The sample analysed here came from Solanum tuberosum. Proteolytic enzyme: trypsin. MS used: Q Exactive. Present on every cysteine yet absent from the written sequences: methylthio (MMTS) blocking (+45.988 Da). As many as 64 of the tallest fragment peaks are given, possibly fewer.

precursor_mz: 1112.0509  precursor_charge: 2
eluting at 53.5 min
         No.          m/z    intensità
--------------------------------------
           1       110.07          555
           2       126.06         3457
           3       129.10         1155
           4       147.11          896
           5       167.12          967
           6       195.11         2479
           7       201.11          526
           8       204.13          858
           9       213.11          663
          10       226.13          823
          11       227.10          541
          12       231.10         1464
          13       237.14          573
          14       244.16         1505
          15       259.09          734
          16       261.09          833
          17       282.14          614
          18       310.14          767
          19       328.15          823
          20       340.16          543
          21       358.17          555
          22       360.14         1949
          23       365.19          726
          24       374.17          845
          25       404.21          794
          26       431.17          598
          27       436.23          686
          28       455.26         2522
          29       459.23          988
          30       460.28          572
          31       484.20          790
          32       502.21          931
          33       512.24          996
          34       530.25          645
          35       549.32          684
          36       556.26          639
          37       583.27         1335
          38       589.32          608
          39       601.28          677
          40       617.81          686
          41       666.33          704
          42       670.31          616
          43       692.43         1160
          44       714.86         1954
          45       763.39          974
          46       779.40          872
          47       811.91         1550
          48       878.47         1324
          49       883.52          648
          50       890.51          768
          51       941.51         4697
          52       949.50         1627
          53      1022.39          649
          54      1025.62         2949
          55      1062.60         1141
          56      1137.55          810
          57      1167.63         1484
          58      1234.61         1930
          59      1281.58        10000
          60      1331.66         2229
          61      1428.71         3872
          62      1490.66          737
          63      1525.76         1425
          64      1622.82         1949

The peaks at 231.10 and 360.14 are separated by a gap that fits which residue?
Subtraction gives 129.04, which matches the residue mass of glutamate (E) (129.04).

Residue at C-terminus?
Lysine, i.e. K.

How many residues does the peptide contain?
A total of 22 residues.

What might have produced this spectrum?
TEEVAAPPPPPPAAVEHEAEGK (firm, 99%)

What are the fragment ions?
110.07 [imm H], 129.10 [y1-H2O], 147.11 [y1], 204.13 [y2], 231.10 [b2], 360.14 [b3], 404.21 [y4], 512.24 [b5-H2O], 583.27 [b6-H2O], 601.28 [b6], 617.81 [y12++], 666.33 [y13++], 670.31 [y6], 714.86 [y14++], 763.39 [y15++], 811.91 [y16++], 1137.55 [y11], 1234.61 [y12], 1331.66 [y13], 1428.71 [y14], 1525.76 [y15], 1622.82 [y16]

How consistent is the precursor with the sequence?
Calculation gives m/z 1112.0500, hence an error of +0.8 ppm.